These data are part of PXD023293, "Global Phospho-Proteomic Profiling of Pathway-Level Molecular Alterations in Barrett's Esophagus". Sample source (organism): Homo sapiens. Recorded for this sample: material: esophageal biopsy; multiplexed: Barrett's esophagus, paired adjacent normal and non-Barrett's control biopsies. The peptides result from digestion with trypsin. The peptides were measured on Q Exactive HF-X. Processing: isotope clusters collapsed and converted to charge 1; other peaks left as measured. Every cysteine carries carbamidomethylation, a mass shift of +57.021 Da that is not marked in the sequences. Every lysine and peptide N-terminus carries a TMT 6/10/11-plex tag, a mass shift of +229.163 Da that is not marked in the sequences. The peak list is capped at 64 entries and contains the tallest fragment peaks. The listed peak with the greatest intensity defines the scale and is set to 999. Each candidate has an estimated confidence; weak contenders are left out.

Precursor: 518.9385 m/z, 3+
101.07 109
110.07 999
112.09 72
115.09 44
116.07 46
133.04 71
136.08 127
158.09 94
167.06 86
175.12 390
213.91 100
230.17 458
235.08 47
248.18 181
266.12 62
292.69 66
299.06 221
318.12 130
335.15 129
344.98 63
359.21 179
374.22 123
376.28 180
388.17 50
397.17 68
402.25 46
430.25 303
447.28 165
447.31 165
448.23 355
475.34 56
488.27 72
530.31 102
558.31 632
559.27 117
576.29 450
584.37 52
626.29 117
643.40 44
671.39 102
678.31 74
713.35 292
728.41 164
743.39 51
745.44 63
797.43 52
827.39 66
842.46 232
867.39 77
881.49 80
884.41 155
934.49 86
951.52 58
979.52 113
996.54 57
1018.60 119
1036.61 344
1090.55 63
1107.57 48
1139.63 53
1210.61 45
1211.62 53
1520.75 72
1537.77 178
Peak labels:
imm(Q): 101.07
imm(H): 110.07
imm(R-NH3): 112.09
imm(C(cam)): 133.04
y1-NH3: 158.09
y1: 175.12
tag ion: 230.17
HQ internal: 266.12
y2-NH3: 318.12
y2: 335.15
b1: 359.21
a2: 402.25
b2: 430.25
y3: 448.23
a3: 530.31
b3: 558.31
y4-NH3: 559.27
y4: 576.29
a4: 643.40
b4: 671.39
y5: 713.35
b5: 728.41
y6: 827.39
b6: 842.46
y7-NH3: 867.39
y7: 884.41
a7: 951.52
b7: 979.52
b8-NH3: 1090.55
b8: 1107.57
Candidate peptides:
1) EAQLGNHQICR (0.99)
Backbone bonds with an ion: 10 of 10; Protein: Tetratricopeptide repeat protein 17 (TTC17, Q96AE7); Residues whose order the peaks leave open: none